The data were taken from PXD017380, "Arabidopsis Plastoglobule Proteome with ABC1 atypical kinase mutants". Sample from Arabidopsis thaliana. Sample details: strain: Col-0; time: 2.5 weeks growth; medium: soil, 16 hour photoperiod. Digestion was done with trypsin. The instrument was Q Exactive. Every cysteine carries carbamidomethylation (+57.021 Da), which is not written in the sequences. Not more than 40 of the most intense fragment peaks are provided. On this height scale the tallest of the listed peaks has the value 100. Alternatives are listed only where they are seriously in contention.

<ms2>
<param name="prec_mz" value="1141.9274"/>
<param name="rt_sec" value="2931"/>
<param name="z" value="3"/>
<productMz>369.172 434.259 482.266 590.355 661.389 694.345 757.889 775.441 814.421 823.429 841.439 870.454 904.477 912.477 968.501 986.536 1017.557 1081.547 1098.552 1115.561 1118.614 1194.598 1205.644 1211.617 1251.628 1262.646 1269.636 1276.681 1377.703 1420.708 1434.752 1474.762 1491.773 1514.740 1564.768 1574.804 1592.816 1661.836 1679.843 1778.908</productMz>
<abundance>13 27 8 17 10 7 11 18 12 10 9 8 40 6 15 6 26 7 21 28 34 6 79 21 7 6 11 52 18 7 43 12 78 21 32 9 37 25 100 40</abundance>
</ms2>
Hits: {"DLASLGNGLQELGYTIVSTGGTASTLENAGVSVTK": "very strong, 99%"}
Monoisotopic mass: 3422.7417 Da | Precursor error: +5.5 ppm | Explained intensity: 83% | Observed mass: 3422.760 Da | Stretches of unproven order: D1-L9, Q10-E11, G13-I16, G30-V31, S32-K35
Fragment matches:
- y18, 1679.84
- y12, 1205.64
- y16, 1491.77
- y13, 1276.68
- y15, 1434.75
- y19, 1778.91
- y9, 904.48
- y17, 1592.82
- y11, 1118.61
- y4, 434.26
- y10, 1017.56
- y18-H2O, 1661.84
- b12, 1211.62
- b11, 1098.55
- b15-H2O, 1514.74
- y8, 775.44
- y14, 1377.70
- y6, 590.36
- b4-H2O, 369.17
- y16-NH3, 1474.76
- b9-H2O, 823.43
- y7, 661.39
- y17-H2O, 1574.80
- b9, 841.44
- b5-H2O, 482.27
- b13-NH3, 1251.63
- b12-NH3, 1194.60